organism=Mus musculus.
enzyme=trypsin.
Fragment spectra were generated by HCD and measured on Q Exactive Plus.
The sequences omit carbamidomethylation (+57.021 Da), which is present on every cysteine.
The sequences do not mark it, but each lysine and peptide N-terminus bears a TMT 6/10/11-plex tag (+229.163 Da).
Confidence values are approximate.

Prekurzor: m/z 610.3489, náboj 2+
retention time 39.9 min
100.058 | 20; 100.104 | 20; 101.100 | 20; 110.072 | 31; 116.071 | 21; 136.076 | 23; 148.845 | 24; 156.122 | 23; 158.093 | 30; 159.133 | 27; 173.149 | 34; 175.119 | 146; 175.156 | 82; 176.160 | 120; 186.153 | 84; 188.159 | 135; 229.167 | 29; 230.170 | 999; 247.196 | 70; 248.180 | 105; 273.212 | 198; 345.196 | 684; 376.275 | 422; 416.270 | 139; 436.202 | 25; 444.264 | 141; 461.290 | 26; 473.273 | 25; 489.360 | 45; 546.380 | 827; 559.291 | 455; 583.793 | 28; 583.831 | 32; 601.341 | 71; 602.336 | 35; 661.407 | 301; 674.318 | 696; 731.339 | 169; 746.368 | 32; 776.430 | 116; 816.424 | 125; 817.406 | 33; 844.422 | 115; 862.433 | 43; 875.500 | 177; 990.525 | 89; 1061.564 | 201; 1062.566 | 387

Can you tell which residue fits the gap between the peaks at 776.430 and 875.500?
The distance between the peaks is 99.070, which fits the residue mass of valine (V), 99.068.

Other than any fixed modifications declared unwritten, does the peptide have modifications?
No, nothing to report.

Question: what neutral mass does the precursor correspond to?
The expression (m/z − 1.00728) × 2 evaluates to 1218.683 Da.

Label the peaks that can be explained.
230.170 is intact tag; 345.196 is b1; 376.275 is y1; 416.270 is a2; 444.264 is b2; 489.360 is y2; 546.380 is y3; 559.291 is b3; 601.341 is precursor-H2O++; 661.407 is y4; 674.318 is b4; 731.339 is b5; 776.430 is y5; 816.424 is a6; 844.422 is b6; 875.500 is y6

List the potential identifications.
{"DVDDGLK": "99%"}

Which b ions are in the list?
b1, b2, b3, b4, b5 and b6.